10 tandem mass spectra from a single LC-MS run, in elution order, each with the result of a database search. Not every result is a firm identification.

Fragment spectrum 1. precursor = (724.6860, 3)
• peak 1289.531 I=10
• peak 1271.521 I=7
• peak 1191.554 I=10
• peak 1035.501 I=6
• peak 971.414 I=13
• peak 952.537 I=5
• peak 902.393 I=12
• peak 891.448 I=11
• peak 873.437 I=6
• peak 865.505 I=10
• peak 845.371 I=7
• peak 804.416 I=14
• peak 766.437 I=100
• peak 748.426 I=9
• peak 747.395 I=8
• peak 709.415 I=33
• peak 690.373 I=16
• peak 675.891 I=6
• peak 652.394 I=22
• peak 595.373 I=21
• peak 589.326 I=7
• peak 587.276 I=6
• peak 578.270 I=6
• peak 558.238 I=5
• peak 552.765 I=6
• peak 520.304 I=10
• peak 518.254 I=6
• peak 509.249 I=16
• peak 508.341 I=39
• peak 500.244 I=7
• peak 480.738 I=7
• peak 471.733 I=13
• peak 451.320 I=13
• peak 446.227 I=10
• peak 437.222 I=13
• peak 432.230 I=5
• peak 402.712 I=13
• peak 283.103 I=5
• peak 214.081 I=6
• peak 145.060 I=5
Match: [TMTpro]-TNS[Phospho]TGGSSGSSVGGGSGK[TMTpro] (0.85); else [TMTpro]-TNST[Phospho]GGSSGSSVGGGSGK[TMTpro] (0.10)
Calculated mass: 2171.0353 Da; Error: +0.4 ppm; From protein: ELKS/Rab6-interacting/CAST family member 1 (ERC1, Q8IUD2); Location: 35-52; Protein's organism: Homo sapiens; Precursor neutral mass: 2171.036 Da
Peaks accounted for, taking the likeliest candidate:
- y6+, 766.437
- y2+, 508.341
- y5+, 709.415
- y4+, 652.394
- y3+, 595.373
- b4-H3PO4+, 690.373
- b6-H3PO4+, 804.416
- y1+, 451.320
- b7-H2O+, 971.414
- b6+, 902.393
- b7-H3PO4+, 891.448
- y7+, 865.505
- b2+, 520.304
- b11-H2O+, 1289.531
- y6-H2O+, 748.426
- b5-H3PO4+, 747.395
- b3-H3PO4+, 589.326
- b5+, 845.371
- b9-H3PO4+, 1035.501
- int GS, 145.060
- y8+, 952.537

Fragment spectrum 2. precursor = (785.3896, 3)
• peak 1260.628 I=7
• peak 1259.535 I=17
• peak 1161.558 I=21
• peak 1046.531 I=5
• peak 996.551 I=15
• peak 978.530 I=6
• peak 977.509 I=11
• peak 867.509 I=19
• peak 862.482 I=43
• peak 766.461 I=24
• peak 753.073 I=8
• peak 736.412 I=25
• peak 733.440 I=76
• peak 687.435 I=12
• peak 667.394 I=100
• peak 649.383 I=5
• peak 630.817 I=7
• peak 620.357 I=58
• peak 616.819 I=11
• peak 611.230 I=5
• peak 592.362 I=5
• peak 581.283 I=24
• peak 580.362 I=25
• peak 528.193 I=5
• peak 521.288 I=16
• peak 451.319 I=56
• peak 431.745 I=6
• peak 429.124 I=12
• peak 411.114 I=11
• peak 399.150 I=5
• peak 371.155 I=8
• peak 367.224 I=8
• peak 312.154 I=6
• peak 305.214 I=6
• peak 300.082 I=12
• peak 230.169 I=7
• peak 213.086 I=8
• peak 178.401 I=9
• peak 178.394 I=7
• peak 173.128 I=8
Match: [TMTpro]-SEVIEDS[Phospho]DVETVSEK[TMTpro] (0.99)
Calculated mass: 2353.1435 Da; Error: +1.5 ppm; From protein: N-acetyltransferase ESCO2 (ESCO2, Q56NI9); Location: 238-252; Protein's organism: Homo sapiens; Precursor neutral mass: 2353.147 Da
Peaks accounted for:
- y3+, 667.394
- b4+, 733.440
- b3+, 620.357
- y1+, 451.319
- b5+, 862.482
- y2+, 580.362
- y4+, 766.461
- b8-H3PO4+, 1161.558
- y5+, 867.509
- b8+, 1259.535
- b2+, 521.288
- y6+, 996.551
- b6+, 977.509
- b9-H3PO4+, 1260.628
- tag ion, 305.214
- b7-H3PO4+, 1046.531
- a3+, 592.362
- y3-H2O+, 649.383

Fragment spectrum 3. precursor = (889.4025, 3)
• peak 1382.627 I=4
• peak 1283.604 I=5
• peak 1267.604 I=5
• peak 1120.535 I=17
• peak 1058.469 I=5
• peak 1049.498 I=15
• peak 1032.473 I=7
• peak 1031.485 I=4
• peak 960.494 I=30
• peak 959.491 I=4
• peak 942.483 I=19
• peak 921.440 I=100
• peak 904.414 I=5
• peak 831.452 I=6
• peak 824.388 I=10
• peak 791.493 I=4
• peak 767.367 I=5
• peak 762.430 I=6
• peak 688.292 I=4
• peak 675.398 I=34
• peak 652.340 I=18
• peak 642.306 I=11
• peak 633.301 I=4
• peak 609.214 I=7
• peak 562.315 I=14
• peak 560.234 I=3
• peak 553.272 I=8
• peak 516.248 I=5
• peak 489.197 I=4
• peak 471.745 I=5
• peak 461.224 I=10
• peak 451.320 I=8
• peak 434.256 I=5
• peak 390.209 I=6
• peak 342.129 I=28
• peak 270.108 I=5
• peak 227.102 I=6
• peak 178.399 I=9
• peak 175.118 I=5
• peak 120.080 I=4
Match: [TMTpro]-EQISS[Phospho]EPEDFAQPGDVYSQR (0.95)
Calculated mass: 2665.1870 Da; Error: -0.5 ppm; From protein: Zinc finger protein 407 (ZNF407, Q9C0G0); Location: 990-1009; Protein's organism: Homo sapiens; Precursor neutral mass: 2665.186 Da
Peaks accounted for:
- y8+, 921.440
- b3+, 675.398
- b6-H3PO4+, 960.494
- int PED, 342.129
- y5+, 652.340
- y10+, 1120.535
- y9+, 1049.498
- b2+, 562.315
- y7+, 824.388
- y8++, 461.224
- y4+, 553.272
- y9-NH3+, 1032.473
- b5-H3PO4+, 831.452
- b4+, 762.430
- int EP, 227.102
- y3+, 390.209
- b6+, 1058.469
- y1+, 175.118
- y9-H2O++, 516.248
- b1+, 434.256
- y6+, 767.367
- int PGD, 270.108
- y11+, 1267.604
- y8-NH3+, 904.414
- int PEDF, 489.197
- imm. F, 120.080
- y9-H2O+, 1031.485
- int PEDFAQ, 688.292
- y12+, 1382.627
- int PEDFA, 560.234

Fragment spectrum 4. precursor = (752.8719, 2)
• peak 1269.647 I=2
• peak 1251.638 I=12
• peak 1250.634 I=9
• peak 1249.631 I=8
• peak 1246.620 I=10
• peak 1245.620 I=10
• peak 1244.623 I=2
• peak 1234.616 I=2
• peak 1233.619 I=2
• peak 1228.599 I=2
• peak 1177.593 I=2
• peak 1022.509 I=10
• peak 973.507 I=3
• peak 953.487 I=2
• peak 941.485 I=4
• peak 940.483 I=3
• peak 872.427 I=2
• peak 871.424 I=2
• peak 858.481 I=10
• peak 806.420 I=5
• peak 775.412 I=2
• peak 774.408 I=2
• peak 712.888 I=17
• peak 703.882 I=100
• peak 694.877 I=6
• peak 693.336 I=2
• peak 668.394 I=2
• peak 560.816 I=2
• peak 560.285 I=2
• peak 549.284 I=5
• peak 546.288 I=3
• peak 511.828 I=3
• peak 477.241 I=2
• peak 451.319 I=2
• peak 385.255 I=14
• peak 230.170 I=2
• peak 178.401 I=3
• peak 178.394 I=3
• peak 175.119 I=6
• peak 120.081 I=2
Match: [TMTpro]-EDSGLFS[Phospho]PIR (0.99)
Calculated mass: 1503.7295 Da; Error: -0.2 ppm; From protein: A-kinase anchor protein 11 (AKAP11, Q9UKA4); Location: 442-451; Protein's organism: Homo sapiens; Precursor neutral mass: 1503.729 Da
Peaks accounted for:
- parent-H3PO4++, 703.882
- y3+, 385.255
- b7-H3PO4+, 1022.509
- y8-H3PO4+, 858.481
- y1+, 175.119
- b2+, 549.284
- b5+, 806.420
- y9-H3PO4+, 973.507
- b4+, 693.336
- b6+, 953.487
- imm. F, 120.081

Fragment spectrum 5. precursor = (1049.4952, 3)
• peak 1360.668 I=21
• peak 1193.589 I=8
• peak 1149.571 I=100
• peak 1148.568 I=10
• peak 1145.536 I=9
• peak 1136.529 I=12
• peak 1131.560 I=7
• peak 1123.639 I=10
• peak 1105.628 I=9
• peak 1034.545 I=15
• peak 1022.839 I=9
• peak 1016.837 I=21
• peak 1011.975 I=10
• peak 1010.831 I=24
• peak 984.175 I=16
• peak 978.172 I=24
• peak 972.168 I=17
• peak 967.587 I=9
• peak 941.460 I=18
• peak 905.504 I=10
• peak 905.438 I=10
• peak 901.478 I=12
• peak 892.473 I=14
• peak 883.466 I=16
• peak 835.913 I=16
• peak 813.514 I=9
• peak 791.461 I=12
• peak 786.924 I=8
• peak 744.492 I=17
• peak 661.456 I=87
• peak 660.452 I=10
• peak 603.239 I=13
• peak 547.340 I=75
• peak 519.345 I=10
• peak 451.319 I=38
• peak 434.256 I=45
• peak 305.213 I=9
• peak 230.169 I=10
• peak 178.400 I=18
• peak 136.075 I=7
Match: [TMTpro]-EIPFNEDPNPNTHSS[Phospho]GPST[Phospho]PLK[TMTpro] (0.45); else [TMTpro]-EIPFNEDPNPNTHS[Phospho]SGPST[Phospho]PLK[TMTpro] (0.35); else [TMTpro]-EIPFNEDPNPNTHSSGPS[Phospho]T[Phospho]PLK[TMTpro] (0.10)
From protein: C2 domain-containing protein 5 (C2CD5, Q86YS7); Location: 267-288; Protein's organism: Homo sapiens; Precursor neutral mass: 3145.464 Da
Peaks accounted for, taking the likeliest candidate:
- b7+, 1149.571
- y3+, 661.456
- b2+, 547.340
- b1+, 434.256
- y1+, 451.319
- b9+, 1360.668
- parent-H3PO4+++, 1016.837
- y4-H3PO4+, 744.492
- b6+, 1034.545
- int PFNED, 603.239
- b4+, 791.461
- b5+, 905.504
- a2+, 519.345
- b13++, 905.438
- b16-H3PO4++, 1011.975
- tag ion, 305.213
- b7-H2O+, 1131.560

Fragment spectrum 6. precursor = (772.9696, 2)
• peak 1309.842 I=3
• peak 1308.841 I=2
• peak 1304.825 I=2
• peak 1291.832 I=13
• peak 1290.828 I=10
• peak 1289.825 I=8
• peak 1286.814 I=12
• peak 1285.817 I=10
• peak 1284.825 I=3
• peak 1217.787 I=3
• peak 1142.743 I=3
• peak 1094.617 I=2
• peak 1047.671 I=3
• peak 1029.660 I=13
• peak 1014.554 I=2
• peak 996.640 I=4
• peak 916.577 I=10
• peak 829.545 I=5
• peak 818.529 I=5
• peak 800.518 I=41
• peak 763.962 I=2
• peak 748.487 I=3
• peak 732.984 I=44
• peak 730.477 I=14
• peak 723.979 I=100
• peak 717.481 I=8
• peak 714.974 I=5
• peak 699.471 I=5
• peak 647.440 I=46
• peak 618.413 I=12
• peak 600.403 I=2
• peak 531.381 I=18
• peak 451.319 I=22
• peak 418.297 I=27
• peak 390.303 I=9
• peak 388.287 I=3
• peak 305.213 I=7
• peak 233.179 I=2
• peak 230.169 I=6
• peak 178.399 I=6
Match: [TMTpro]-IISVT[Phospho]PVK[TMTpro] (0.99)
Calculated mass: 1543.9236 Da; Error: +0.7 ppm; From protein: Sister chromatid cohesion protein PDS5 homolog A (PDS5A, Q29RF7); Location: 1204-1211; Protein's organism: Homo sapiens; Precursor neutral mass: 1543.925 Da
Peaks accounted for:
- parent-H3PO4++, 723.979
- y3+, 647.440
- b5-H3PO4+, 800.518
- b1+, 418.297
- y1+, 451.319
- b2+, 531.381
- y4-H3PO4+, 730.477
- y7-H3PO4+, 1029.660
- b3+, 618.413
- y6-H3PO4+, 916.577
- a1+, 390.303
- b4+, 717.481
- tag ion, 305.213
- y5-H3PO4+, 829.545
- b4-H2O+, 699.471
- b7-H3PO4+, 996.640
- b3-H2O+, 600.403
- y6+, 1014.554
- b7+, 1094.617
- parent-H2O++, 763.962

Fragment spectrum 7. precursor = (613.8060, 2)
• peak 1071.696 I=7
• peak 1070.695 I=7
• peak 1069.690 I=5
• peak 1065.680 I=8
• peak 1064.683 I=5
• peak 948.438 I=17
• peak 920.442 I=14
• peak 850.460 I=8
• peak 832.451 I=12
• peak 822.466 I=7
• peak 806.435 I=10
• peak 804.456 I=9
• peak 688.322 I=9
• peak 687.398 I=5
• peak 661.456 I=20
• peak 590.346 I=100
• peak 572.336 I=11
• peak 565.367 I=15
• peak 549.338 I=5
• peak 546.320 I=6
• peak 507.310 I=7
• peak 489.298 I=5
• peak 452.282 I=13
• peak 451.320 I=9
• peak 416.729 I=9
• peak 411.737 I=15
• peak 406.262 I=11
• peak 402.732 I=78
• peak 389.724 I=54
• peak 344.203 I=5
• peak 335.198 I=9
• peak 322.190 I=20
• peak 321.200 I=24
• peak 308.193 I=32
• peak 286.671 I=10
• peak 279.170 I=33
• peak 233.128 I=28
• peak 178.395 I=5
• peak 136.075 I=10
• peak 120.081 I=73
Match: [TMTpro]-TTT[Phospho]PYFL (0.98)
Calculated mass: 1225.5956 Da; Error: +1.5 ppm; From protein: Serine/threonine-protein phosphatase 6 catalytic subunit (PPP6C, O00743); Location: 299-305; Protein's organism: Homo sapiens; Precursor neutral mass: 1225.597 Da
Peaks accounted for:
- b3-H3PO4+, 590.346
- imm. F, 120.081
- y2+, 279.170
- b5+, 948.438
- a5+, 920.442
- b1+, 406.262
- imm. Y, 136.075
- b3+, 688.322
- b5-H3PO4+, 850.460
- b2+, 507.310
- b4-H3PO4+, 687.398
- b2-H2O+, 489.298

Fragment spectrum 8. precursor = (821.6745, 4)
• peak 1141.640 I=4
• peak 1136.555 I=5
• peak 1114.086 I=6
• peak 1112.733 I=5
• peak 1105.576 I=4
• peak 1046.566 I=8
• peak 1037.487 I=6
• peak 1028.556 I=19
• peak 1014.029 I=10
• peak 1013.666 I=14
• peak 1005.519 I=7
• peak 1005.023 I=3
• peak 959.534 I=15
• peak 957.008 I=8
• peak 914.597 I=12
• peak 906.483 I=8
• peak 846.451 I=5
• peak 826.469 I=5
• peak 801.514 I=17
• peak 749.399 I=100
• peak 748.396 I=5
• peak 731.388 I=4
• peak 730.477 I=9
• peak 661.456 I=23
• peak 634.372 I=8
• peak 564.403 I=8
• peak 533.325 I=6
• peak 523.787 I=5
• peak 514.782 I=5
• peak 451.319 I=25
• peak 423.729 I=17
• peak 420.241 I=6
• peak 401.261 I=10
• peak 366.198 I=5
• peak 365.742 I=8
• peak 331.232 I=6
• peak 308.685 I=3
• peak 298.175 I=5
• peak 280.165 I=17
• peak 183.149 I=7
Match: [TMTpro]-DITDPLSLNTC[Carbamidomethyl]TDEGHVVLAS[Phospho]PLK[TMTpro] (0.99)
Calculated mass: 3282.6704 Da; Error: -0.5 ppm; From protein: 7SK snRNA methylphosphate capping enzyme (MEPCE, Q7L2J0); Location: 234-257; Protein's organism: Homo sapiens; Precursor neutral mass: 3282.669 Da
Peaks accounted for:
- b4+, 749.399
- y1+, 451.319
- y3+, 661.456
- b7-H2O+, 1028.556
- y5-H3PO4+, 801.514
- int PLS-H2O, 280.165
- b6+, 959.534
- y7-H3PO4+, 1013.666
- y6-H3PO4+, 914.597
- y16-H3PO4++, 1014.029
- y5-H3PO4++, 401.261
- y4-H3PO4+, 730.477
- b3+, 634.372
- b7+, 1046.566
- y4-H3PO4++, 365.742
- y2+, 564.403
- y14-H3PO4++, 906.483
- y15-H3PO4++, 957.008
- y18-H3PO4++, 1114.086
- y3++, 331.232
- b2+, 533.325
- b1+, 420.241
- b16++, 1037.487
- y8-H3PO4+, 1112.733
- int PLS, 298.175
- b5+, 846.451
- b18++, 1136.555
- y13-H3PO4++, 826.469
- b8-H2O+, 1141.640
- b4-H2O+, 731.388

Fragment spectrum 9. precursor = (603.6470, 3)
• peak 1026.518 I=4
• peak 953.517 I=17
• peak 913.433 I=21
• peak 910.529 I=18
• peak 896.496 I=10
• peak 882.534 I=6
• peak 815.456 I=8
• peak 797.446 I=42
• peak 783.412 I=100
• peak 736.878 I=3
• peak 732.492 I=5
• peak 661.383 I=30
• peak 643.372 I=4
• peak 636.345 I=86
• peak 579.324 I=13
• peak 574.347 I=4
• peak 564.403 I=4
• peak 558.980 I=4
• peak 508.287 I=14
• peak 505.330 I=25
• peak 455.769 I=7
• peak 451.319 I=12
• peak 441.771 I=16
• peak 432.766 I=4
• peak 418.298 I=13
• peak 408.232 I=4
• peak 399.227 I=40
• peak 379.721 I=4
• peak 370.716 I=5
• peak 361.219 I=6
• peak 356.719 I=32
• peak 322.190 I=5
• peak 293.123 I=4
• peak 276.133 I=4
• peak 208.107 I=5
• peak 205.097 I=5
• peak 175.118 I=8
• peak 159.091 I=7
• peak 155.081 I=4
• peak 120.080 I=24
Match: [TMTpro]-LSSS[Phospho]PGLFGAFSVR (0.60); else [TMTpro]-LSS[Phospho]SPGLFGAFSVR (0.35)
From protein: Regulation of nuclear pre-mRNA domain-containing protein 2 (RPRD2, Q5VT52); Location: 906-919; Protein's organism: Homo sapiens; Precursor neutral mass: 1807.919 Da
Peaks accounted for, taking the likeliest candidate:
- y7+, 783.412
- y6+, 636.345
- b4-H3PO4+, 661.383
- b2+, 505.330
- imm. F, 120.080
- b6+, 913.433
- y9+, 953.517
- y4+, 508.287
- b1+, 418.298
- y5+, 579.324
- y8+, 896.496
- y1+, 175.118
- b6-H3PO4+, 815.456
- y3+, 361.219
- int FG, 205.097
- int FGA, 276.133
- int PG, 155.081
- b3-H2O+, 574.347
- b7+, 1026.518

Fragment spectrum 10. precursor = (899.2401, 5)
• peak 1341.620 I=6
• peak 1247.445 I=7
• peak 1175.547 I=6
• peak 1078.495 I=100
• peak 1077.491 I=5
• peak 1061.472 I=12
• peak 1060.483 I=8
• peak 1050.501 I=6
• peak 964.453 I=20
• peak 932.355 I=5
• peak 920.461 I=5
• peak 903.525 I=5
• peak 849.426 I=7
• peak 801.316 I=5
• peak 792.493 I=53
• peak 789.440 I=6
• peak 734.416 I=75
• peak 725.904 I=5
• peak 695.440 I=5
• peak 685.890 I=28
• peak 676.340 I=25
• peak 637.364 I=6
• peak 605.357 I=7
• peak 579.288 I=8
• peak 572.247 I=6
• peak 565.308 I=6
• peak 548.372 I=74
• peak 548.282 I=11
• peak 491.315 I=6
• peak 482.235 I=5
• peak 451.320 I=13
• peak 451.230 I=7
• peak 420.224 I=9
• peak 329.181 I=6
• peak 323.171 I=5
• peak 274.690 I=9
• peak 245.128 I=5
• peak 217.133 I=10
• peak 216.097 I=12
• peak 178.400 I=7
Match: [TMTpro]-SVNEDDNPPS[Phospho]PIGGDMMDSLISQLQPPPQQQPFPK[TMTpro] (0.75); else [TMTpro]-SVNEDDNPPSPIGGDMMDS[Phospho]LISQLQPPPQQQPFPK[TMTpro] (0.05); else [TMTpro]-SVNEDDNPPSPIGGDMMDSLIS[Phospho]QLQPPPQQQPFPK[TMTpro] (0.05)
From protein: Mediator of RNA polymerase II transcription subunit 14 (MED14, O60244); Location: 977-1011; Protein's organism: Homo sapiens; Precursor neutral mass: 4491.164 Da
Peaks accounted for, taking the likeliest candidate:
- b7+, 1078.495
- y10++, 734.416
- y2+, 548.372
- y4+, 792.493
- y9++, 685.890
- int PPPQQQ, 676.340
- b6+, 964.453
- y1+, 451.320
- b7-NH3+, 1061.472
- int SQ, 216.097
- int PPPQQ, 548.282
- int PF-CO, 217.133
- y2++, 274.690
- int QPPP, 420.224
- int PPQQQ, 579.288
- b7-H2O+, 1060.483
- b5+, 849.426
- int PPQQ, 451.230
- b3+, 605.357
- b2+, 491.315
- int ISQ, 329.181
- b8+, 1175.547
- a7+, 1050.501
- y8++, 637.364
- int PPS[Phospho]PI, 572.247
- b10-H3PO4+, 1341.620
- int PQQQ, 482.235
- y5-NH3+, 903.525
- y10-NH3++, 725.904
- y3+, 695.440
- int PF, 245.128
- int QPP, 323.171

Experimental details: Sample species: Homo sapiens. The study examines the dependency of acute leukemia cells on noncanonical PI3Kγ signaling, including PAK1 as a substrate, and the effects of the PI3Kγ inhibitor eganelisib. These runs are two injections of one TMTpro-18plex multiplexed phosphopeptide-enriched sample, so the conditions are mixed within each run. Recorded for this sample: extract: phosphopeptide enrichment (Fe-NTA). Proteolytic enzyme: trypsin. Spectra were acquired by HCD fragmentation; the instrument was Orbitrap Fusion Lumos.